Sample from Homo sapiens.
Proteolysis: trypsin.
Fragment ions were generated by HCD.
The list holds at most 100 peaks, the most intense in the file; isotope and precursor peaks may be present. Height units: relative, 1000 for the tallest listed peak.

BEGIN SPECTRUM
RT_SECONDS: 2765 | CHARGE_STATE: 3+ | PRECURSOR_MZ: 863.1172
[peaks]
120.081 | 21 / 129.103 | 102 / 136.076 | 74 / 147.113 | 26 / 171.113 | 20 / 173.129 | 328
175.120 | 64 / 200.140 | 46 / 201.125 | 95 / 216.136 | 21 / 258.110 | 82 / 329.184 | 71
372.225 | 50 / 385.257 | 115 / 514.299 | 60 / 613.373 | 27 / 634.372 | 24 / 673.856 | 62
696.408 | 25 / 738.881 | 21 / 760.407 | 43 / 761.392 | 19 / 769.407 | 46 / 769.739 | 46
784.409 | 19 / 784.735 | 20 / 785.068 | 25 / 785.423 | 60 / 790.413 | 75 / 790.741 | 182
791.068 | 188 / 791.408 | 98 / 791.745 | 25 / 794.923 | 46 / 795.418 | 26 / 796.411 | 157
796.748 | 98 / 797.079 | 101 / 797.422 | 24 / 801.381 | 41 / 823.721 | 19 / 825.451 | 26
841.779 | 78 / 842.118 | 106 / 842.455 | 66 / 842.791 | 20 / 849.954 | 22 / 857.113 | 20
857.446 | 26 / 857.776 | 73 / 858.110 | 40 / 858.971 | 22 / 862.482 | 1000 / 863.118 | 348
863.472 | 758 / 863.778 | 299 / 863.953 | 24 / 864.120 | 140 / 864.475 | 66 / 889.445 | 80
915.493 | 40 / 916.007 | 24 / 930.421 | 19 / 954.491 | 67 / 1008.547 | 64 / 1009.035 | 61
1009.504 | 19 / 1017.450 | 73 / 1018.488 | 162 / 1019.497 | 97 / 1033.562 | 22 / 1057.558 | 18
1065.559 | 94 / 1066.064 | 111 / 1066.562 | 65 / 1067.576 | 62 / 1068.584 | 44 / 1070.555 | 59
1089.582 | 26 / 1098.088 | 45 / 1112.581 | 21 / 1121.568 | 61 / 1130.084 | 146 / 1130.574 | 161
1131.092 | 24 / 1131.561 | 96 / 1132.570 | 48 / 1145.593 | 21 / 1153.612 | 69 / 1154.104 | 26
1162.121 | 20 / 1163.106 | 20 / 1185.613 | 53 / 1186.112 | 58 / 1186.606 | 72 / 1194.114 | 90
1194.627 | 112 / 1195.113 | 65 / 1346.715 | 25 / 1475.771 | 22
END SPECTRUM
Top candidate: SIQENGELKIESKIEEM(ox)VEPLR (confident)
PTMs: oxidation on M17
Error: +3.4 ppm
Explained intensity: 48%
Bonds covered: 17 of 21
Protein match: UDP-glucuronic acid decarboxylase 1 (UXS1, Q8NBZ7)
Location: 42-63
Fragment ions:
863.12 → precursor^3
173.13 → a(2)
1018.49 → y(8)
796.41 → y(20)^3
1130.08 → y(19)^2
385.26 → y(3)
1066.06 → y(18)^2 iso1
842.12 → precursor-64^3 iso1
797.08 → y(20)^3 iso2
796.75 → y(20)^3 iso1
1019.50 → y(8) iso1
1131.56 → y(9)
201.13 → b(2)
1065.56 → y(18)^2
1194.11 → y(20)^2
258.11 → internal QE
889.45 → y(7)
841.78 → precursor-64^3
857.78 → precursor-18^3 iso2
1186.61 → y(20)-17^2 iso2
329.18 → b(3)
954.49 → y(8)-64
842.46 → precursor-64^3 iso2
1066.56 → y(18)^2 iso2
175.12 → y(1)
1008.55 → y(17)^2
1067.58 → y(9)-64
673.86 → y(11)^2
1121.57 → y(19)-17^2
785.42 → b(14)^2
514.30 → y(4)
1186.11 → y(20)-17^2 iso1
1185.61 → y(20)-17^2
1132.57 → y(9) iso1
794.92 → y(13)^2
1098.09 → y(19)-64^2
1068.58 → y(9)-64 iso1
760.41 → y(6)
858.11 → precursor-18^3 iso3
915.49 → y(15)^2
613.37 → y(5)
825.45 → y(7)-64
795.42 → y(13)^2 iso1
857.45 → precursor-18^3 iso1
696.41 → y(6)-64
1346.72 → y(11)
858.97 → y(14)^2
1475.77 → y(12)
849.95 → b(15)^2
1033.56 → y(18)-64^2
1112.58 → b(10)
216.14 → internal SK
842.79 → precursor-64^3 iso3
1162.12 → y(20)-64^2
857.11 → precursor-18^3